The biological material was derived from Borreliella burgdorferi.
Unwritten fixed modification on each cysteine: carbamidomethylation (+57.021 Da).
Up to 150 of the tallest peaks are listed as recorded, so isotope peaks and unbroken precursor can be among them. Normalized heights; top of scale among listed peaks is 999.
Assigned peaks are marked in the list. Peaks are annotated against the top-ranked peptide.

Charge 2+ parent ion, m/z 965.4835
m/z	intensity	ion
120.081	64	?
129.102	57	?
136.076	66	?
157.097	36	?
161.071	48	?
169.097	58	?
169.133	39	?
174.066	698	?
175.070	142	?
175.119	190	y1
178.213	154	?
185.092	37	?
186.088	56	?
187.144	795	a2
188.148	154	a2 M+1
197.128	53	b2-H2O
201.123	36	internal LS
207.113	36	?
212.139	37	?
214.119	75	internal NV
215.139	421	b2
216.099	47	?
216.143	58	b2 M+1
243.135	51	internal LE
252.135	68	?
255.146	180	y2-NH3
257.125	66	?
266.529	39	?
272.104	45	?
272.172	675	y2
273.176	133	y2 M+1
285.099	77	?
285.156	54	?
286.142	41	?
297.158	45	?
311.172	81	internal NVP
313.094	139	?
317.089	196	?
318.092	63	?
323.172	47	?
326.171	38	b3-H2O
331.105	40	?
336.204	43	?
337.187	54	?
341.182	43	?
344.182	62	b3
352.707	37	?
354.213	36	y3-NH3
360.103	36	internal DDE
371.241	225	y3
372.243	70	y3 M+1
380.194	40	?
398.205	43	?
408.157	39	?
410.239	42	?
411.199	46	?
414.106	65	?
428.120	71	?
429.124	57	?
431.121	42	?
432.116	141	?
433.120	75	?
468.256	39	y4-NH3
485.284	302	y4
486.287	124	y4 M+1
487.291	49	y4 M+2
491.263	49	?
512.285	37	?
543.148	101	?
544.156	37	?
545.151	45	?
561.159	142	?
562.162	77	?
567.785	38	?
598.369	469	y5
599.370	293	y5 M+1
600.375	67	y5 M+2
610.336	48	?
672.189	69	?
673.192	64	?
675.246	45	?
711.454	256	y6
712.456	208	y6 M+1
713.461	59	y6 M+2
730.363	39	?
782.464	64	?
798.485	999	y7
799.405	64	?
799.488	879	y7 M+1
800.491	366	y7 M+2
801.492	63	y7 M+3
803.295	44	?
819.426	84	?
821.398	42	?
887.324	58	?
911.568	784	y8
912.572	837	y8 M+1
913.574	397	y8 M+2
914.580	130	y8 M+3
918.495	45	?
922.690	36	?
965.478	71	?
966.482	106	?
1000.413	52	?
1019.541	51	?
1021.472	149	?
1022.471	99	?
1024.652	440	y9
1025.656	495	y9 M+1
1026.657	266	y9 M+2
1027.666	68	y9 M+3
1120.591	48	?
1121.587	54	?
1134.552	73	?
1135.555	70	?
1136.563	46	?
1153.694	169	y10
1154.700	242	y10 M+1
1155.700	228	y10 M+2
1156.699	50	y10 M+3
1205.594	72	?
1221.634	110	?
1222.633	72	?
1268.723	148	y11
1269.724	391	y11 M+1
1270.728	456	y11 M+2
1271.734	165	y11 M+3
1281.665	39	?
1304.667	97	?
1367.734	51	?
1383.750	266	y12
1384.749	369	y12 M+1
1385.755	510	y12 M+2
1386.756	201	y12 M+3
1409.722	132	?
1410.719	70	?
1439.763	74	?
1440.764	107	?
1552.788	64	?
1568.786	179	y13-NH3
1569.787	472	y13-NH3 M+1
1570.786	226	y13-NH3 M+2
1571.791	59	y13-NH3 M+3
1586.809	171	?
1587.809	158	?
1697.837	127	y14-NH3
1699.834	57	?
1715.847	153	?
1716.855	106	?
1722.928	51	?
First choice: TLEW(ox)DDELLSILNVPR with an M+1 precursor
Assignment confidence: very likely, 90%
Modifications: oxidation on W4
Molecular formula: C86H137N21O29
Theoretical neutral mass: 1927.9891 Da
Intensity explained: 69%
Cleavages seen: 14 of 15
Neutral mass: 1928.952 Da (M+1 peak)